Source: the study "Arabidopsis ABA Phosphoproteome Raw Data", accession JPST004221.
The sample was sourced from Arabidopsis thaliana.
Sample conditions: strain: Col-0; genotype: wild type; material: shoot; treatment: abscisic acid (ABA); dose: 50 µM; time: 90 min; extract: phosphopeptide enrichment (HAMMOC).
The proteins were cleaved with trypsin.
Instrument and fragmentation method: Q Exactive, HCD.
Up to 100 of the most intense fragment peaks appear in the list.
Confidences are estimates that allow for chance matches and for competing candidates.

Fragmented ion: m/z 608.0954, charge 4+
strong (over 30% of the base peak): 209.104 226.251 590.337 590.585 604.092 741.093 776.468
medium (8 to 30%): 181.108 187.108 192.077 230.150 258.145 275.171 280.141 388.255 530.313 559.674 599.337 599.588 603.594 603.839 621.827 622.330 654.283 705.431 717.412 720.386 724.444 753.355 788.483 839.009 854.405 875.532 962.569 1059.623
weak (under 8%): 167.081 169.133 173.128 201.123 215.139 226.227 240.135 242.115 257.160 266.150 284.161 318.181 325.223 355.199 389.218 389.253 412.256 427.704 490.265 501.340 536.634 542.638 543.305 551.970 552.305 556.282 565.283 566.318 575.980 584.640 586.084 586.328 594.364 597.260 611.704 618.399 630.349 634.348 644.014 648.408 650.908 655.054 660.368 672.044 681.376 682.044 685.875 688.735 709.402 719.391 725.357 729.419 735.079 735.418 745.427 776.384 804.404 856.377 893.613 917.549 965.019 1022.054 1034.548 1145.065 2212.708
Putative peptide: AHASTEGVTKFLKPSVAGFLLQK
How sure: confident
Mods: none
Calculated mass: 2428.3478 Da
Precursor mass error: +1.9 ppm
Bond coverage: 19 of 22
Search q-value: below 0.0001
Observed mass: 2428.352 Da
Peak identities: {"173.128": "internal-VT-CO", "181.108": "a2+", "187.108": "internal-SV", "201.123": "internal-VT", "209.104": "b2+", "230.150": "internal-TK", "257.160": "y2-H2O+", "258.145": "y2-NH3+", "266.150": "internal-PSV-H2O", "275.171": "y2+", "280.141": "b3+", "284.161": "internal-PSV", "318.181": "internal-GFL", "355.199": "internal-PSVA", "388.255": "y3+", "389.218": "internal-AGFL", "389.253": "internal-KFL", "412.256": "internal-KPSV", "427.704": "b9++", "501.340": "y4+", "530.313": "y10++", "551.970": "b16+++", "552.305": "b16+++ iso1", "556.282": "b11-H2O++", "559.674": "y15+++", "565.283": "b11++", "590.337": "y22++++", "590.585": "y22++++ iso1", "594.364": "y11++", "597.260": "b6+", "603.594": "parent-H2O++++", "603.839": "parent-NH3++++", "604.092": "parent-NH3++++ iso1", "611.704": "y17+++", "621.827": "b12++", "622.330": "b12++ iso1", "648.408": "y5+", "650.908": "y12++", "654.283": "b7+", "681.376": "b20+++", "685.875": "b13++", "705.431": "y6+", "717.412": "y20+++", "724.444": "y13++", "725.357": "a8+", "741.093": "y21+++", "753.355": "b8+", "776.468": "y7+", "788.483": "y14++", "839.009": "y15++", "854.405": "b9+", "875.532": "y8+", "962.569": "y9+", "965.019": "b19++", "1059.623": "y10+"}